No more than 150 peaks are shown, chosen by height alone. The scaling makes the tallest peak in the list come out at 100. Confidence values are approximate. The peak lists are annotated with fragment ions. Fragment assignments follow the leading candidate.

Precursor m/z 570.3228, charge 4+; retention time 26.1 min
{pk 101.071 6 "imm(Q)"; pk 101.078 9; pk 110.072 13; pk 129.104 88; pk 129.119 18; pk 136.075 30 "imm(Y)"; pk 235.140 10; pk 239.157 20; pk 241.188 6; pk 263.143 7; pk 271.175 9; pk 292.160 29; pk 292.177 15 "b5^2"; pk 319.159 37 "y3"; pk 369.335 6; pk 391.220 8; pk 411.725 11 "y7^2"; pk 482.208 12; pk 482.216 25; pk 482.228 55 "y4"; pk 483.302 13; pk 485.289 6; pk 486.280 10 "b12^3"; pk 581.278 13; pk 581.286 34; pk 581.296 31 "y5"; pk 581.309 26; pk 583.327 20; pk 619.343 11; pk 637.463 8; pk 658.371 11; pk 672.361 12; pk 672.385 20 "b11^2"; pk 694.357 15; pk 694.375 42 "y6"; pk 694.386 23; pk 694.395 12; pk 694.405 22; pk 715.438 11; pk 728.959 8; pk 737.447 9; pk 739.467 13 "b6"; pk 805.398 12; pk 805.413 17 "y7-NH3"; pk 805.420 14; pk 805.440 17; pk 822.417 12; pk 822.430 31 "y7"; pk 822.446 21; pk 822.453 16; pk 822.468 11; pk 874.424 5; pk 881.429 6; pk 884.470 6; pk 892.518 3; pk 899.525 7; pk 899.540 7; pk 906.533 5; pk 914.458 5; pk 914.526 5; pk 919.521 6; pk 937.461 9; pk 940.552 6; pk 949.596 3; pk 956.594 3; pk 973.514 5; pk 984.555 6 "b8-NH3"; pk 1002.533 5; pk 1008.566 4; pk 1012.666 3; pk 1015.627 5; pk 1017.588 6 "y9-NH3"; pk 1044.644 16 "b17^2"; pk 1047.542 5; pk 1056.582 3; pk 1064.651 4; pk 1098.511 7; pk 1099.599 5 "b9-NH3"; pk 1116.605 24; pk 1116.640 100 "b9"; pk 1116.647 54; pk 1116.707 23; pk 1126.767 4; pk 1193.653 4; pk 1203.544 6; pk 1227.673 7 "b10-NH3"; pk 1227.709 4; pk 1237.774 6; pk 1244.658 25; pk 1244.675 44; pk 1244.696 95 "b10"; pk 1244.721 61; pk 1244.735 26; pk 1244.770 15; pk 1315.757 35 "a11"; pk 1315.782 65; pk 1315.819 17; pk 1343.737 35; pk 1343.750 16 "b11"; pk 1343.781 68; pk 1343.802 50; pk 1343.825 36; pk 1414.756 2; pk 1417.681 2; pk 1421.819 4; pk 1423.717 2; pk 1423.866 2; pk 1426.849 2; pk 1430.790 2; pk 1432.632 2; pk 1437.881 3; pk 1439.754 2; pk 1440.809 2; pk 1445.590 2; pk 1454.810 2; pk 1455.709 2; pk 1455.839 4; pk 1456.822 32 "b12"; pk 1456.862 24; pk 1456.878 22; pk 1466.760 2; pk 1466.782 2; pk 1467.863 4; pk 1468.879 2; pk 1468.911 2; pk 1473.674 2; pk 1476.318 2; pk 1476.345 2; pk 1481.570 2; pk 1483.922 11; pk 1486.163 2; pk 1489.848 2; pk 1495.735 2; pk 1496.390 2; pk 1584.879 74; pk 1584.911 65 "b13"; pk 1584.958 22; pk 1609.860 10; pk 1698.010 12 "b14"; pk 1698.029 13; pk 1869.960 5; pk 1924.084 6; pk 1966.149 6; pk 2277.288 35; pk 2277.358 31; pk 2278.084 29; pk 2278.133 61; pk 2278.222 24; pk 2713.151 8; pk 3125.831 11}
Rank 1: ANKRLRYVDQVLQLVYKDG
Probability: 0.99
Formula: C102H168N30O29
Calculated monoisotopic mass: 2277.2593 Da
Error: +1.2 ppm
Protein match: Cation-independent mannose-6-phosphate receptor (IGF2R, P11717)
Position in protein: 1577-1595
Protein's organism: Homo sapiens
Measured neutral mass: 2277.262 Da
Residues the ladder does not order: A1-L5, Y7-D9, D18-G19

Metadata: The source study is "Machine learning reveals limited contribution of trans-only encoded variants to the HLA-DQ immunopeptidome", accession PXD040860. In terms of species, the sample is from Homo sapiens. Data were acquired on peptides that had not been treated with a protease. The mass spectrometer was TripleTOF 5600.